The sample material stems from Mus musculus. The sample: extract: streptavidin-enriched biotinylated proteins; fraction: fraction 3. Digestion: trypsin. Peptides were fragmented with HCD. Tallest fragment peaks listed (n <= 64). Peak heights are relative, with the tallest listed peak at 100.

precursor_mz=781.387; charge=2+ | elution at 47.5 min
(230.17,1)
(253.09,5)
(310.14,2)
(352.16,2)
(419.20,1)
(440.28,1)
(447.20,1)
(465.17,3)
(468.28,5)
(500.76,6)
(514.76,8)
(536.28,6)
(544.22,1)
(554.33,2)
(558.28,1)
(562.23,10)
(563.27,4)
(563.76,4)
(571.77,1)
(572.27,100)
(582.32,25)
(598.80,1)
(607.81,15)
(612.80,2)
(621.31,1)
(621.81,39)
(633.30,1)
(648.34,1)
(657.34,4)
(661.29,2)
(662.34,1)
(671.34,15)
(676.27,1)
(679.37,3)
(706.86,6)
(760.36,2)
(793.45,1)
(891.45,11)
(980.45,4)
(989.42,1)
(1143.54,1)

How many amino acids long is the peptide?
Length: 11 residues.

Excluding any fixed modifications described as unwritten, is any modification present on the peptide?
Modified: yes (a TMTpro tag on the N-terminus).

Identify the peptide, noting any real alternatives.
{"[+304.2071]-YNPPDHDVVAM": "99%"}

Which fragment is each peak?
253.09 -> int DH, 310.14 -> int PPD, 352.16 -> int HDV, 440.28 -> a1, 447.20 -> int PPDH, 465.17 -> int PDHD, 468.28 -> b1, 514.76 -> b6^2, 554.33 -> a2, 562.23 -> int PPDHD, 563.27 -> b7-H2O^2, 563.76 -> b7-NH3^2, 572.27 -> b7^2, 582.32 -> b2, 612.80 -> b8-H2O^2, 621.81 -> b8^2, 661.29 -> int PPDHDV, 671.34 -> b9^2, 679.37 -> b3, 706.86 -> b10^2, 891.45 -> b5, 980.45 -> y9, 1143.54 -> b7

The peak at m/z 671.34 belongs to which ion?
The ion observed at m/z 671.34 is b9^2. It represents the first 9 residues (YNPPDHDVV), charge 2+.

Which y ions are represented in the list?
y9.

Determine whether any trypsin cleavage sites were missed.
Count: 0.